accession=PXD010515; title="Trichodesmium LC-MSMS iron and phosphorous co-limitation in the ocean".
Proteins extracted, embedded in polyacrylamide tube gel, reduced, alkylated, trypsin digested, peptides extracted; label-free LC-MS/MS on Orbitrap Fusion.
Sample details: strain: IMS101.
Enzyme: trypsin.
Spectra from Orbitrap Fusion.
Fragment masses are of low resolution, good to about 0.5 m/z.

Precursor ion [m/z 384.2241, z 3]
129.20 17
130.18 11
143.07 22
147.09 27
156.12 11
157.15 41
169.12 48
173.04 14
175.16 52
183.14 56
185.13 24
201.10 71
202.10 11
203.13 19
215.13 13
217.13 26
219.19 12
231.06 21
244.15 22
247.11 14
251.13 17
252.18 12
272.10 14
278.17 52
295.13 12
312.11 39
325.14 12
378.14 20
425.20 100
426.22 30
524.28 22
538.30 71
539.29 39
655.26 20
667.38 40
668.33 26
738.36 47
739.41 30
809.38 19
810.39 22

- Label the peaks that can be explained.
  y1+ +R at 175.16, y2+ +H at 312.11, y3+ +L at 425.20, y4+ +I at 538.30, y5+ +E at 667.38, y6+ +A at 738.36, y6+++ at 247.11, y7+ +A at 809.38, y2-NH3+ at 295.13, a2+ at 201.10, y5-H2O++ or b3-NH3+ at 325.14, precursor-H2O+++ at 378.14, y3+ isotope at 426.22

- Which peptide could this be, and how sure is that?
  EVLAAEILHR (prob. 0.99)

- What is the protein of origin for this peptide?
  Protein nucleotidyltransferase YdiU (ydiU, Q115Q9), residues 135 to 144.

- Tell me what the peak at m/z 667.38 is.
  For m/z 667.38, the assignment is y5+: the last 5 residues (EILHR), charge 1+.

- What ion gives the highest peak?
  The m/z 425.20 peak is y3+, meaning the last 3 residues (LHR), charge 1+.

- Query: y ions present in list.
  y1, y2, y3, y4, y5, y6 and y7.